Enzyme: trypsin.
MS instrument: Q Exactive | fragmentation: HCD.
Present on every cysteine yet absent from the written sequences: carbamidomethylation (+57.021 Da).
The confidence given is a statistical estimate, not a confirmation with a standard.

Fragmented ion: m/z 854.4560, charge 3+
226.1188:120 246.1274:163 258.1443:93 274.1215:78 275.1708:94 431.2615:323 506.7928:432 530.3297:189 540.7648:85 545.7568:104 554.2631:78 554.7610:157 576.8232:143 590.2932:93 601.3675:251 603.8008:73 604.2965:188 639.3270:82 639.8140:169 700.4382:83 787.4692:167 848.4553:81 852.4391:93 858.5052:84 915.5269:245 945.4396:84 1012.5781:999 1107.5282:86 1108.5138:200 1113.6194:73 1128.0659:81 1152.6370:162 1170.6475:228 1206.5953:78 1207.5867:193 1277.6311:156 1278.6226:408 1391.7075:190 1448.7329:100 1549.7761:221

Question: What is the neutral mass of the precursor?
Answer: Multiplying (m/z − 1.00728) by 3 gives a neutral mass of 2560.346 Da.

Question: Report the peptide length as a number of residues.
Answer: Length: 25 residues.

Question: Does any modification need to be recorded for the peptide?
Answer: Yes, it carries deamidation on N3.

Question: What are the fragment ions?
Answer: 275.1708 -> y2 +QK, 431.2615 -> y4 +GV, 530.3297 -> y5 +V, 601.3675 -> y6 +A, 700.4382 -> y7 +V, 787.4692 -> y8 +S, 858.5052 -> y9 +A, 915.5269 -> y10 +G, 1012.5781 -> y11 +P, 506.7928 -> y11²⁺, 1113.6194 -> y12 +T, 1170.6475 -> y13 +G, 274.1215 -> b2 +CL, 945.4396 -> b8, 1108.5138 -> b9 +Y, 554.7610 -> b9²⁺, 1207.5867 -> b10 +V, 604.2965 -> b10²⁺, 1278.6226 -> b11 +A, 639.8140 -> b11²⁺, 1391.7075 -> b12 +L, 1448.7329 -> b13 +G, 1549.7761 -> b14 +T, 852.4391 -> b16²⁺ +PG, 258.1443 -> y2-NH3, 1152.6370 -> y13-H2O, 576.8232 -> y13-H2O²⁺, 545.7568 -> b9-H2O²⁺, 246.1274 -> a2, 848.4553 -> p-H2O³⁺, 226.1188 -> PGA internal

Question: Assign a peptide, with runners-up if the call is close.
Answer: CLN(+0.98)GLRETYVALGTPGASVAVGVQK
ID confidence: 90%

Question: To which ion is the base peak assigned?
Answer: mz=1012.5781; ion=y11; description=the last 11 residues (PGASVAVGVQK), charge 1+

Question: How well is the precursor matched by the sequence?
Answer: That is an error of +5.6 ppm, since the calculated m/z is 854.4513.

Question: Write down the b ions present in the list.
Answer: b2, b8, b9, b10, b11, b12, b13, b14 and b16.